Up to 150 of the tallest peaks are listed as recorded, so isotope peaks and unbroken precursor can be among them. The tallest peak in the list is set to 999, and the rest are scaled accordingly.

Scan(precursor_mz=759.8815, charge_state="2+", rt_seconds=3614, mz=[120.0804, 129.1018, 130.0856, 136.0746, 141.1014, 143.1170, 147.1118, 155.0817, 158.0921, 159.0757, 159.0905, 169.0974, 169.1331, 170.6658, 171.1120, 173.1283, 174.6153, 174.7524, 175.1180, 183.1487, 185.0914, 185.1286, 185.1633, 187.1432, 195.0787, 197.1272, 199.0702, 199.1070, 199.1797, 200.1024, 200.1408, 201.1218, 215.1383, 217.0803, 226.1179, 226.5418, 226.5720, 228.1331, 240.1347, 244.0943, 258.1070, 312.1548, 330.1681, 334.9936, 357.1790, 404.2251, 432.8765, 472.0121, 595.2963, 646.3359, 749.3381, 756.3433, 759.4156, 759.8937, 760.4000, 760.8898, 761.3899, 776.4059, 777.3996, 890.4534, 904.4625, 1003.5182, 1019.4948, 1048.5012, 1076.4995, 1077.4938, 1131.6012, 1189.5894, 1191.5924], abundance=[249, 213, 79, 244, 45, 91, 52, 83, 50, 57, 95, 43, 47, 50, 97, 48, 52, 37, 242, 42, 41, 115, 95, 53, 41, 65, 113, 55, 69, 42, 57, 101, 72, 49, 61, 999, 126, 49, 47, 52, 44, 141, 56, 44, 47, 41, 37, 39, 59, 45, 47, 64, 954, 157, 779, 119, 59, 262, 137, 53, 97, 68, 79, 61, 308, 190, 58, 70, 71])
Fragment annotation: y1+ +R 175.1180; y4+ +ASA 404.2251; y8+ 776.4059; y9+ +Q 904.4625; y10+ +D 1019.4948; y11+ +G 1076.4995; y12+ +L 1189.5894; y12++ 595.2963; b2+ +ES 217.0803; b3+ +L 330.1681; y1-NH3+ 158.0921; b2-H2O+ 199.0702; b3-H2O+ 312.1548; int. PGA 226.1179; Imm-F 120.0804; y11+ 13C 1077.4938
Rank 1: ESLLGDQPGAFASAR
Confidence in the match: 99%
Mods: none
Formula: C65H103N19O23
Theoretical neutral mass: 1517.7474 Da
Explained intensity: 25%
Order taken from the database: E1-S2, P8-F11, A12-A14

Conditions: Sample details: material: tomb wall material. The proteins were cleaved with trypsin. Instrument = Orbitrap Exploris 480.